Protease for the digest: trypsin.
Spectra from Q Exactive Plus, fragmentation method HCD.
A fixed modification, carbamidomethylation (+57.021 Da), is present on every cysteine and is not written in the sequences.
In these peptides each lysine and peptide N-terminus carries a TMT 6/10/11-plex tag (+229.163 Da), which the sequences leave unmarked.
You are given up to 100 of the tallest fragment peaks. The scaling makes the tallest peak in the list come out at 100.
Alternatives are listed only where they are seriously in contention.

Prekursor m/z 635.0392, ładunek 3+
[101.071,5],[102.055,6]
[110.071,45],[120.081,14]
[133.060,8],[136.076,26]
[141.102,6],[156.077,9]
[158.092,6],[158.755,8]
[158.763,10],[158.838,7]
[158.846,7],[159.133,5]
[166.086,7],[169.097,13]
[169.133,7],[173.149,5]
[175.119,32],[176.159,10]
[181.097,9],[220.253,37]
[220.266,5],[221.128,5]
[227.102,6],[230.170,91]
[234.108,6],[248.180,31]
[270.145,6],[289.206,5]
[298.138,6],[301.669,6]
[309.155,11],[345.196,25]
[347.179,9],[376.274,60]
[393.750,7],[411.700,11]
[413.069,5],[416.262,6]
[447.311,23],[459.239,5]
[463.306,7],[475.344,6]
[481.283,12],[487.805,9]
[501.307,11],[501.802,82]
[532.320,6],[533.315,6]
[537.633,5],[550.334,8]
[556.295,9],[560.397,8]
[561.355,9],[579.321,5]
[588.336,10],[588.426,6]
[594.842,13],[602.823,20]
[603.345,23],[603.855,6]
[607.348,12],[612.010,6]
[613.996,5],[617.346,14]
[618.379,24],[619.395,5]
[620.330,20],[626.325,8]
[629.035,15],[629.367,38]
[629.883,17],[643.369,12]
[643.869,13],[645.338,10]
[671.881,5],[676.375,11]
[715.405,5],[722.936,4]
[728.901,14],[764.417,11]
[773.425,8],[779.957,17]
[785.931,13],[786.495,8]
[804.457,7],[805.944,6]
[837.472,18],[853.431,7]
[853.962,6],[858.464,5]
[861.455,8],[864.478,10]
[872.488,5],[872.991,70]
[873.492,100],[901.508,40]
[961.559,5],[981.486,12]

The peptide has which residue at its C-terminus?
It is lysine (K).

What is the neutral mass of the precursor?
1902.096 Da, which is the difference m/z − 1.00728 multiplied by 3.

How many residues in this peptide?
Residues: 12.

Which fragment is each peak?
376.274 = y1 | 447.311 = y2 | 561.355 = y3 | 618.379 = y4 | 804.457 = y5 | 901.508 = y6 | 629.883 = y7 2+ | 722.936 = y9 2+ | 779.957 = y11 2+ | 345.196 = b1 | 459.239 = b3 | 645.338 = b5 | 501.802 = b6 2+ | 550.334 = b7 2+ | 643.369 = b8 2+ | 671.881 = b9 2+ | 728.901 = b10 2+ | 764.417 = b11 2+ | 617.346 = a5 | 629.035 = precursor-H2O 3+ | 629.367 = precursor-NH3 3+ | 230.170 = tag ion | 643.869 = b8 2+ isotope

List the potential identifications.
{"N(+0.98)GGSVKPWGNAK": "high, 99%"}